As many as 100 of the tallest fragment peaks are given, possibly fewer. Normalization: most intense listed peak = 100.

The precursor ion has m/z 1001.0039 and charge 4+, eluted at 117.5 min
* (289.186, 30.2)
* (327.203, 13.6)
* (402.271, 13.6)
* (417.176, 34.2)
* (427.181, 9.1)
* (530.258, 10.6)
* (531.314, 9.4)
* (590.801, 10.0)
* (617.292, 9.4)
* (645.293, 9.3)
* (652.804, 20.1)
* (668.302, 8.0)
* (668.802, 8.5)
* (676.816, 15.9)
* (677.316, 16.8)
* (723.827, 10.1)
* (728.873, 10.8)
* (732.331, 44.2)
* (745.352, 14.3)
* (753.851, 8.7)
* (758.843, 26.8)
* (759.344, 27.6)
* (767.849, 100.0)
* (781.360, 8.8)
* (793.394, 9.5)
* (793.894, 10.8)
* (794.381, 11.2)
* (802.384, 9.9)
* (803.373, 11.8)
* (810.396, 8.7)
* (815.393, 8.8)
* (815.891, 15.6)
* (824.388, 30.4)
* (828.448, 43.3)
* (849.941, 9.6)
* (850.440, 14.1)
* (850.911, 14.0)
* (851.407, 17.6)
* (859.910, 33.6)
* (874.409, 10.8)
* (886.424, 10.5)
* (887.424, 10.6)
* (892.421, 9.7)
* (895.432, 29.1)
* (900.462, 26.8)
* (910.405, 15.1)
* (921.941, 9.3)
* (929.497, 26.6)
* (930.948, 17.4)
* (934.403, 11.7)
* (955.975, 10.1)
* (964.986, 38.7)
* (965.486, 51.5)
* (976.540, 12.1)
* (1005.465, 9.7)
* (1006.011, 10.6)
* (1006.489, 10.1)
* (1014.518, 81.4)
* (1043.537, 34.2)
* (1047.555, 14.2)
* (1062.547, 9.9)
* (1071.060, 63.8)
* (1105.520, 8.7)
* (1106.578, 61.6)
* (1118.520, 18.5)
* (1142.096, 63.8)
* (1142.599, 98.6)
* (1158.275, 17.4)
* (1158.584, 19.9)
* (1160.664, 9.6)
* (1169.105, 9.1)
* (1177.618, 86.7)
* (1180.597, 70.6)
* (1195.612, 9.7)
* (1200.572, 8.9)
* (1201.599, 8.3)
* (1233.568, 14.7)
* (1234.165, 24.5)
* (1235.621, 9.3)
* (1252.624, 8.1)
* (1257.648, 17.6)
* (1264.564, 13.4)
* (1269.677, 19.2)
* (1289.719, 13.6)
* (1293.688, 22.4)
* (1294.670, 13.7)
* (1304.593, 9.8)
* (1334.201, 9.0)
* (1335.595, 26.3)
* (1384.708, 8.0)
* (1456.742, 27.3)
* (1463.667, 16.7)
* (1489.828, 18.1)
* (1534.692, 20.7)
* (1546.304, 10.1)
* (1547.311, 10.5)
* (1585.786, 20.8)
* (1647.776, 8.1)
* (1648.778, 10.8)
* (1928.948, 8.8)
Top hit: TEWLDQHPEQAQALAAAIVETLEYIHNTPAEEIAAK [confident]
Modifications: none
Molecular formula: C178H274N46O59
Monoisotopic mass: 3999.9854 Da
Precursor error: +0.3 ppm
Explained intensity: 80%
Backbone bonds with an ion: 27 of 35
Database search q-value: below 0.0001
Annotated peaks: 767.85 -> b13++; 1142.60 -> y21++ isotope; 1177.62 -> y22++; 1014.52 -> y18++; 1180.60 -> y11+; 1071.06 -> y19++; 1142.10 -> y21++; 1106.58 -> y20++; 965.49 -> y17++ isotope; 732.33 -> b12++; 828.45 -> y8+; 964.99 -> y17++; 1043.54 -> y10+; 417.18 -> b3+; 859.91 -> b15++; 824.39 -> b14++; 289.19 -> y3+; 895.43 -> b16++; 759.34 -> b13-NH3++; 1456.74 -> y13+; 758.84 -> b13-H2O++; 900.46 -> y16++; 929.50 -> y9+; 1335.60 -> b11+; 1234.17 -> y23++; 1293.69 -> y12+; 1585.79 -> y14+; 1534.69 -> b13+; 1269.68 -> y24++; 851.41 -> b15-H2O++ isotope; 1257.65 -> y34+++; 930.95 -> b17++; 1463.67 -> b12+; 815.89 -> b14-H2O++ isotope; 910.41 -> b7+; 850.44 -> y15++ isotope; 850.91 -> b15-H2O++; 327.20 -> internal ALAA; 402.27 -> y4+; 1264.56 -> b10+; 1648.78 -> b14+ isotope; 793.89 -> y14++ isotope; 728.87 -> y13++; 530.26 -> b4+; 1006.01 -> y18-NH3++; 886.42 -> b16-H2O++; 1546.30 -> y29++; 955.98 -> y17-H2O++; 590.80 -> y11++; 1062.55 -> y19-NH3++; 1195.61 -> y33+++; 849.94 -> y15++; 793.39 -> y14++; 617.29 -> a5+; 531.31 -> y5+; 645.29 -> b5+; 921.94 -> b17-H2O++; 427.18 -> internal PAEE; 1169.11 -> y22-NH3++; 1200.57 -> b32+++; 1928.95 -> y17+; 815.39 -> b14-H2O++; 668.80 -> b11++ isotope; 1647.78 -> b14+; 668.30 -> b11++

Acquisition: Species of origin: Paracoccus denitrificans SD1. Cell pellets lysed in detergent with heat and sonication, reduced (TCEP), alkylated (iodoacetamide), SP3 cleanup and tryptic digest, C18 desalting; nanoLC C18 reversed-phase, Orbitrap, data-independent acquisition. Experimental condition: material: cells. Proteolytic enzyme: trypsin. The measurements used Orbitrap Exploris 480 as the mass spectrometer and HCD for fragmentation.